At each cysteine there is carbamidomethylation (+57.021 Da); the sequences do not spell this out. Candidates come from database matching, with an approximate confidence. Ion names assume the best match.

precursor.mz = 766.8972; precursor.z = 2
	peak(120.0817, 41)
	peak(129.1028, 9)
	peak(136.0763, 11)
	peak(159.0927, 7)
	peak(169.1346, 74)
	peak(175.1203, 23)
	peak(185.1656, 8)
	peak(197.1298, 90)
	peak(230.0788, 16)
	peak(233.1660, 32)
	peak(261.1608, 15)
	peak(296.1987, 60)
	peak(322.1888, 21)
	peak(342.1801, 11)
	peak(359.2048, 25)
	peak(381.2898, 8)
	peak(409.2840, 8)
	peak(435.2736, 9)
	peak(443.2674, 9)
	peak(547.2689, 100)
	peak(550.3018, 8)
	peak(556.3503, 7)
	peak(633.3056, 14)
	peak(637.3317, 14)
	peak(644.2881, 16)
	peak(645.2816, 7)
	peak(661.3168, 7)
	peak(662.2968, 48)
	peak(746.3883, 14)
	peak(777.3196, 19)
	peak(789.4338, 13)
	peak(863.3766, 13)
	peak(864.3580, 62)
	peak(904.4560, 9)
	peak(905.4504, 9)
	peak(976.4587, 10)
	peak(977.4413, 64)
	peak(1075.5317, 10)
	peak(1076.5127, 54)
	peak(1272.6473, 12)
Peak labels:
* 175.1203 = y1 +R
* 359.2048 = y3 +PS
* 547.2689 = y5 +GM
* 662.2968 = y6 +N(deam)
* 777.3196 = y7 +D
* 864.3580 = y8 +S
* 977.4413 = y9 +I
* 1076.5127 = y10 +V
* 1272.6473 = y12 +PV
* 261.1608 = b2 +FL
* 556.3503 = b5 +PVV
* 342.1801 = y3-NH3
* 644.2881 = y6-H2O
* 233.1660 = a2
* 169.1346 = int(PV-CO)
* 197.1298 = int(PV)
* 296.1987 = int(PVV)
* 409.2840 = int(LPVV)
* 120.0817 = F immonium
Top candidate: FLPVVISDN(deam)GMPSR, 99%
Chemical formula: C68H109N17O21S; Theoretical neutral mass: 1531.7705 Da; Cleavages seen: 9 of 13; Source protein: Cadherin-5 (CDH5, P33151); Protein positions: 552-565; Protein's organism: Homo sapiens

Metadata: The material is from Homo sapiens. Fragmentation mode: HCD.